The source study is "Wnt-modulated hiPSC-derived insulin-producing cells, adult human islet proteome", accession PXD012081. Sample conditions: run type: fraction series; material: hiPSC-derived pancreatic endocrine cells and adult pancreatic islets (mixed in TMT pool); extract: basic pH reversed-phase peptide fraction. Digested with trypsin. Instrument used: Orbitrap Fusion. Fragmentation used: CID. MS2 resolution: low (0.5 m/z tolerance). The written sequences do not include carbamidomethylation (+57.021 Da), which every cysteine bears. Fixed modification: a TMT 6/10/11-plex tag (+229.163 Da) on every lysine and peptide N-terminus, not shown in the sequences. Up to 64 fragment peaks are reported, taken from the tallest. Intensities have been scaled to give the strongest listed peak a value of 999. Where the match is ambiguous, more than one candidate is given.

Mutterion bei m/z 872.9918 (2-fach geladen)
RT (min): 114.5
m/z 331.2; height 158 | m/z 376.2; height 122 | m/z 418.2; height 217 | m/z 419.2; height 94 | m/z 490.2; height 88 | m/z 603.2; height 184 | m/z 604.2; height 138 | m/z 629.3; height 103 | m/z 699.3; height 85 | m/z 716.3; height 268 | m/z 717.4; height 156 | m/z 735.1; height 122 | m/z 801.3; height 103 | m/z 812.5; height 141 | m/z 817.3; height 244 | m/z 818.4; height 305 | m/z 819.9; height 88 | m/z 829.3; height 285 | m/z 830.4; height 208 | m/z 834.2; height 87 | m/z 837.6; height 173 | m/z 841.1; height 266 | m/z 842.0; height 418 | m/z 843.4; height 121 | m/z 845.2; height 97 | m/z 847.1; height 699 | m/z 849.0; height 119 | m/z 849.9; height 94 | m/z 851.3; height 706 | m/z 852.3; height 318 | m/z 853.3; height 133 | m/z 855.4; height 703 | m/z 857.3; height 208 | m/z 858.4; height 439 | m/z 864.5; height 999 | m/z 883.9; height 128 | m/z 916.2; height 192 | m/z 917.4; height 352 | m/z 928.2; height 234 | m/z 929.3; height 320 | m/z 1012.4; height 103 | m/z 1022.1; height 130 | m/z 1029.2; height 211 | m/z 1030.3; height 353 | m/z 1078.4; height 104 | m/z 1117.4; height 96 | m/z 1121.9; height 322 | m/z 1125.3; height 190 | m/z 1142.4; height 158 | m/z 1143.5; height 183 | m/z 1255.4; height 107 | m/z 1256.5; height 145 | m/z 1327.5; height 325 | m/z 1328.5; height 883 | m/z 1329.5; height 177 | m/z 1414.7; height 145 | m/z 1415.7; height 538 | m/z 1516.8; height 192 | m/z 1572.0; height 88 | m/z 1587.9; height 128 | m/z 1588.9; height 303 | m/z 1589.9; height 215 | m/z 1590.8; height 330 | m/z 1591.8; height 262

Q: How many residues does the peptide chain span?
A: It contains 14 residues.

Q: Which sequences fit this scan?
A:
#1 TSPNSLVTILNNSR [0.99]

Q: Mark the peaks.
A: 376.2: y3 +NSR, 490.2: y4 +N, 603.2: y5 +L, 817.3: y7 +TI, 916.2: y8 +V, 1327.5: y12, 1414.7: y13 +S, 331.2: b1 +T, 418.2: b2 +S, 629.3: b4 +PN, 829.3: b6 +SL, 1142.4: b9 +VTI, 1255.4: b10 +L, 812.5: b6-NH3, 801.3: a6, 699.3: b5-NH3 or y6-NH3, 716.3: y6 or b5, 1012.4: b8-NH3 or y9-NH3, 1029.2: y9 or b8